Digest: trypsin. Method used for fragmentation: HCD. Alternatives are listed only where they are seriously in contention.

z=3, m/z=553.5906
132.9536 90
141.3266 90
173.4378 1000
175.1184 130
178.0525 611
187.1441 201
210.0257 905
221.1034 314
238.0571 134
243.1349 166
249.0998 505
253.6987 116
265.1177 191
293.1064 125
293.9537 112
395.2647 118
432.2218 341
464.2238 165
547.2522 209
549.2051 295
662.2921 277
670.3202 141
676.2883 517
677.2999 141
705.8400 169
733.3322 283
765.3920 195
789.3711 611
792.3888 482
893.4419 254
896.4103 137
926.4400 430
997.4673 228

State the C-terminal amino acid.
Arginine (R).

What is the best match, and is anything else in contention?
(-17.03)-QHADNIAHLEDAGER (prob. 0.99)

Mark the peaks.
{"y1": 175.1184, "y4": 432.2218, "y5": 547.2522, "y6": 676.2883, "y7": 789.3711, "y8": 926.4400, "y9": 997.4673, "y12^2+": 670.3202, "y13^2+": 705.8400, "b2": 249.0998, "b5": 549.2051, "b6": 662.2921, "b7": 733.3322, "y5-18^2+": 265.1177, "a2": 221.1034, "LE internal": 243.1349}